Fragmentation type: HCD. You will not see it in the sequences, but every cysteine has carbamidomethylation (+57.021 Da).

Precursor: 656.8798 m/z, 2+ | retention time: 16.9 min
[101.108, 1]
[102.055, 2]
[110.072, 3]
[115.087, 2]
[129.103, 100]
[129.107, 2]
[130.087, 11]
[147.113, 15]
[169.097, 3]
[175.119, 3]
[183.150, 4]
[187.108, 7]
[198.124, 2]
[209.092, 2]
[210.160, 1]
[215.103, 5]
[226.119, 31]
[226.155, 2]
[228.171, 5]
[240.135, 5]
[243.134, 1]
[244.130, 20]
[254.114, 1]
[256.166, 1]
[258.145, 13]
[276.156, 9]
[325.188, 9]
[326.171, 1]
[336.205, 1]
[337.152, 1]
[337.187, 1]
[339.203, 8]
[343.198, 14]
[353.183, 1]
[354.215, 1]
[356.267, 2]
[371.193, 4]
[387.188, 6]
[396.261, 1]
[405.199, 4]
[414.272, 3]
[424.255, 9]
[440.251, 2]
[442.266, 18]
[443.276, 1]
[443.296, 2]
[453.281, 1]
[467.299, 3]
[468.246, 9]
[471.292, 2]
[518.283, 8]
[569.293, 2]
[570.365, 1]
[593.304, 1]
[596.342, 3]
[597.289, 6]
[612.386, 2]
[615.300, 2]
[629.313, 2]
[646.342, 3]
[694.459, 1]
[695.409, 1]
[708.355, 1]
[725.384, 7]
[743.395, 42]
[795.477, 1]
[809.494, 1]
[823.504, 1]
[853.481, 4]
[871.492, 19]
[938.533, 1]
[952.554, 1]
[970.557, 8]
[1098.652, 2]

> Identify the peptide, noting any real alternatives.
1. VDKVKPQLEEK | confident, 99%

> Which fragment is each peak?
101.108: imm(K); 102.055: imm(E); 129.103: y1-H2O+; 130.087: y1-NH3+; 147.113: y1+; 187.108: a2+; 198.124: int PQ-CO; 215.103: b2+; 226.119: int PQ; 226.155: int KP; 228.171: int KV; 243.134: int LE; 244.130: int DK; 258.145: y2-H2O+; 276.156: y2+; 325.188: b3-H2O+; 326.171: b3-NH3+; 339.203: int PQL; 343.198: b3+; 353.183: int QLE-H2O; 354.215: int KPQ; 356.267: int KVK; 371.193: int QLE; 387.188: y3-H2O+; 405.199: y3+; 414.272: a4+; 424.255: b4-H2O+; 442.266: b4+; 453.281: int VKPQ; 467.299: int KPQL; 468.246: int PQLE; 471.292: int DKVK; 518.283: y4+; 570.365: b5+; 597.289: int PQLEE; 629.313: y5-NH3+; 646.342: y5+; 725.384: y6-H2O+; 743.395: y6+; 795.477: b7+; 853.481: y7-H2O+; 871.492: y7+; 952.554: y8-H2O+; 970.557: y8+; 1098.652: y9+

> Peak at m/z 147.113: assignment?
At m/z 147.113 the ion is y1+, which denotes the last residue (K), charge 1+.

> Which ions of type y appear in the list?
y1, y2, y3, y4, y5, y6, y7, y8 and y9.

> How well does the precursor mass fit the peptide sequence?
Theoretical m/z = 656.8772, thus error = +4.0 ppm.

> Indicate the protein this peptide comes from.
Cystatin-A (CSTA, P01040), residues 20 to 30.